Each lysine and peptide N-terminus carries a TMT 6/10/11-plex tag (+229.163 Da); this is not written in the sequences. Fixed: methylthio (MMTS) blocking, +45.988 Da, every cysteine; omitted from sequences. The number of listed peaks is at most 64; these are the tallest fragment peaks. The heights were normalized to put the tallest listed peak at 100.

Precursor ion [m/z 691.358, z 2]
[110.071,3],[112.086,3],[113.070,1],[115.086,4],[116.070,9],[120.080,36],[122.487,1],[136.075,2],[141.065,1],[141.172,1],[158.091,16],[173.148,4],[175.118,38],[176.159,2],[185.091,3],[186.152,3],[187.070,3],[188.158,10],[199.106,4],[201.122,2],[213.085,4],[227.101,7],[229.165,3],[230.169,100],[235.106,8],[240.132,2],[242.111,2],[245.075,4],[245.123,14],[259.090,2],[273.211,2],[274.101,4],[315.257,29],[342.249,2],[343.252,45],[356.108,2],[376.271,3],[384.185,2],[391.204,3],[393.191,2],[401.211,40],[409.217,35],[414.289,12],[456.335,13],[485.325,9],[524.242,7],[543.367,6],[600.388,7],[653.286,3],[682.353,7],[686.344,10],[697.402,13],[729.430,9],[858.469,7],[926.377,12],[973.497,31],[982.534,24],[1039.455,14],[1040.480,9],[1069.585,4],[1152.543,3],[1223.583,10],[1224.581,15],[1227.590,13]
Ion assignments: {"175.118": "y1", "409.217": "y3", "524.242": "y4", "653.286": "y5", "926.377": "y8", "1039.455": "y9", "343.252": "b1", "456.335": "b2", "543.367": "b3", "600.388": "b4", "729.430": "b5", "858.469": "b6", "973.497": "b7", "158.091": "y1-NH3", "245.123": "y2-NH3", "391.204": "y3-H2O", "315.257": "a1", "682.353": "prec-H2O²⁺", "187.070": "int(GE)", "201.122": "int(IS)", "235.106": "int(FS)", "245.075": "int(ED)", "259.090": "int(EE)", "274.101": "int(SGE)", "112.086": "imm R-NH3", "120.080": "imm F", "230.169": "tag ion"}
ID: LISGEEDFSR
Est. probability: 0.99
Modifications: only the fixed ones
Monoisotopic mass: 1380.7088 Da
Matched intensity: 65%
Backbone bonds with an ion: 8 of 9
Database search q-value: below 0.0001
Residues whose order the peaks leave open: F8-S9

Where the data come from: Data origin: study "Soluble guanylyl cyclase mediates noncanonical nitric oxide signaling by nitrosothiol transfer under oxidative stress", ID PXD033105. Species listed for the study: Mus musculus and Rattus norvegicus. The digestion used trypsin. The instrument used was Q Exactive HF.